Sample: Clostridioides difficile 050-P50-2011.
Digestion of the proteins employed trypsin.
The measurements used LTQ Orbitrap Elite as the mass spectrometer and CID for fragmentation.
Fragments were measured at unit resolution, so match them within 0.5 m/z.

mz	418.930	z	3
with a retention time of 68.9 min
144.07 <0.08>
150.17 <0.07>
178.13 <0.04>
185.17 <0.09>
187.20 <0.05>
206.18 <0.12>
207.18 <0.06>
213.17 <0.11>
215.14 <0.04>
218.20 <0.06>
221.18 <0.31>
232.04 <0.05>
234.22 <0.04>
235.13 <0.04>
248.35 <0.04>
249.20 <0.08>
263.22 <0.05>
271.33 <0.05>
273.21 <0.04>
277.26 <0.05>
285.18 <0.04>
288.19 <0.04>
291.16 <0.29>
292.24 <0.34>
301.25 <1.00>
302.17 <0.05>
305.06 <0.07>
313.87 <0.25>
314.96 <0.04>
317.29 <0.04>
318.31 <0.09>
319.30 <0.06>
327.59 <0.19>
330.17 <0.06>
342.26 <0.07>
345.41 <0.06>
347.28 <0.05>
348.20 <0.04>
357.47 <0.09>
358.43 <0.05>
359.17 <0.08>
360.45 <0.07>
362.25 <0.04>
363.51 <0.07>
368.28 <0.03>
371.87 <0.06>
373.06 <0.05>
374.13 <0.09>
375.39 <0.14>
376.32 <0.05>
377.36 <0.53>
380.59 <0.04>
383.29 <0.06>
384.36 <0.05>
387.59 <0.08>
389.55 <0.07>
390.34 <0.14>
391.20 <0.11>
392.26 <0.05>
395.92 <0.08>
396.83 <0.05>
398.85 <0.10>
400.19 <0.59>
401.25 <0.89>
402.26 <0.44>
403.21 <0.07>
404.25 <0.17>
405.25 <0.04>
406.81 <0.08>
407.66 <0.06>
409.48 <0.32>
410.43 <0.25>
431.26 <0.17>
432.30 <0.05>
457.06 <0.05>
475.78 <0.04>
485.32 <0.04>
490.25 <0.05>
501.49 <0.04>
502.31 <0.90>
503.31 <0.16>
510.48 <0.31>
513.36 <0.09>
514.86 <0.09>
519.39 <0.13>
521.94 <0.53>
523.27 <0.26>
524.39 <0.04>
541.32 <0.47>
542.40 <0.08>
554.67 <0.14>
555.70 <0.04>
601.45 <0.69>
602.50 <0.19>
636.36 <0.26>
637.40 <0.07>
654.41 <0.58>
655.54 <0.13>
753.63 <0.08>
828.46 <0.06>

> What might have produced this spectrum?
VITIGGIVANVAK
Posterior probability: 99%

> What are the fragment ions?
[(185.17, "a(2)"), (213.17, "b(2)"), (218.20, "y(2)"), (301.25, "y(6)^2"), (317.29, "y(3)"), (327.59, "b(7)^2"), (377.36, "b(8)^2"), (431.26, "y(4)"), (432.30, "y(4) isotope"), (485.32, "y(5)-17"), (502.31, "y(5)"), (503.31, "y(5) isotope"), (510.48, "b(11)-18^2"), (519.39, "b(11)^2"), (521.94, "y(11)^2"), (541.32, "b(6)"), (542.40, "b(6) isotope"), (601.45, "y(6)"), (602.50, "y(6) isotope"), (636.36, "b(7)-18"), (637.40, "b(7)-18 isotope"), (654.41, "b(7)"), (655.54, "b(7) isotope"), (753.63, "b(8)"), (828.46, "y(9)")]